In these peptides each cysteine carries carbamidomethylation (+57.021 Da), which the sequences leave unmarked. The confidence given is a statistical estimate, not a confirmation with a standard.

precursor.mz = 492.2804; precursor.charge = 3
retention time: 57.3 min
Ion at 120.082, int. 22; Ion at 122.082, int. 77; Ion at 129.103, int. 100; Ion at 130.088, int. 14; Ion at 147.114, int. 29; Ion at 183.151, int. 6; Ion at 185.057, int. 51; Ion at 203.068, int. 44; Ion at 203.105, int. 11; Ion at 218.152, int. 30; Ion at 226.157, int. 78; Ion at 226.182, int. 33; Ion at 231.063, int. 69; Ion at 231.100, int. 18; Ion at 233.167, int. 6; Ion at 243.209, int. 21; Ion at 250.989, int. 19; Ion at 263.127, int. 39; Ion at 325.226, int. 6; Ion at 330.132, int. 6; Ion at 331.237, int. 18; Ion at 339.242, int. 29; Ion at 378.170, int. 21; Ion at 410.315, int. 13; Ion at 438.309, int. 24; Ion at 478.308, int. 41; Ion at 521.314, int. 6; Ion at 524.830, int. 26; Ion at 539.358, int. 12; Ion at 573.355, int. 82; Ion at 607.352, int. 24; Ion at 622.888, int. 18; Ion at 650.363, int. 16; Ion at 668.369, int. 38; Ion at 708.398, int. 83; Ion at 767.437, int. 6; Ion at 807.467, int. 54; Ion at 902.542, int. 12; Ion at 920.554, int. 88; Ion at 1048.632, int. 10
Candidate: DDVPKLVTEFLAK
Certainty: 99%
Modified residues: none; Chemical formula: C68H111N15O21; Theoretical neutral mass: 1473.8079 Da; Precursor mass error: +7.8 ppm; Share of listed intensity explained: 78%; Organism: Homo sapiens; Observed mass: 1473.819 Da
Fragment ions:
| m/z | ion |
|---|---|
| 120.082 | imm F |
| 129.103 | y1-H2O |
| 130.088 | y1-NH3 |
| 147.114 | y1 |
| 203.068 | a2 |
| 203.105 | int TE-CO |
| 218.152 | y2 |
| 226.157 | int PK |
| 231.063 | b2 |
| 231.100 | int TE |
| 325.226 | int VPK |
| 330.132 | b3 |
| 331.237 | y3 |
| 339.242 | int PKL |
| 378.170 | int TEF |
| 438.309 | int VPKL |
| 478.308 | y4 |
| 524.830 | y9++ |
| 539.358 | int PKLVT |
| 573.355 | y10++ |
| 607.352 | y5 |
| 622.888 | y11++ |
| 650.363 | b6-H2O |
| 668.369 | b6 |
| 708.398 | y6 |
| 767.437 | b7 |
| 807.467 | y7 |
| 902.542 | y8-H2O |
| 920.554 | y8 |

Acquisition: The sample was obtained from Homo sapiens. Protease for the digest: trypsin. Acquired with HCD fragmentation.